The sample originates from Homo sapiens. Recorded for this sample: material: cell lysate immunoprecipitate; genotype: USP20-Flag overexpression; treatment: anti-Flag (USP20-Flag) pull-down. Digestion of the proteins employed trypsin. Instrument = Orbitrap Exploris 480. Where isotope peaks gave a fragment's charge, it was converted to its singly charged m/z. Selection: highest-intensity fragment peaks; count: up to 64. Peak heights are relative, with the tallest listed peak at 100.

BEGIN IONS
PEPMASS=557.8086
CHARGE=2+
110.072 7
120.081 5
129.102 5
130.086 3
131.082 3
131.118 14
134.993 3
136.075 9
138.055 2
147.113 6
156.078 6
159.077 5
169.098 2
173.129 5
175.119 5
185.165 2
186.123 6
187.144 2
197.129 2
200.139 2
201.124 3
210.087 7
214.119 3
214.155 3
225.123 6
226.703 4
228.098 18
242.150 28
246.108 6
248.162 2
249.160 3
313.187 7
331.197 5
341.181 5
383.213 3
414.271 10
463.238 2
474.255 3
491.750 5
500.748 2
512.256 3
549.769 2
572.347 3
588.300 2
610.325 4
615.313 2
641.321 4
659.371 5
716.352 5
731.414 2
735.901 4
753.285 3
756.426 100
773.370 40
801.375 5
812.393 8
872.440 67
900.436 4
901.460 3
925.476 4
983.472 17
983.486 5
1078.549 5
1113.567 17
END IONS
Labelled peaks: y1 +K (147.11) | y4 +PAV (414.27) | y6 +SA (572.35) | y7 +S (659.37) | y8 +P (756.43) | b2 +AS (159.08) | b3 +S (246.11) | y1-H2O (129.10) | y1-NH3 (130.09) | b3-H2O (228.10) | b4-H2O (341.18) | a2 (131.08)
Call: ASSLPSSAPAVK
Estimated probability: 99%
Formula: C48H83N13O17
Mass error: -0.3 ppm
Backbone bonds with an ion: 7 of 11
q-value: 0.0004
Protein's organism: Homo sapiens
Order taken from the database: A1-S2, S7-A8, P9-V11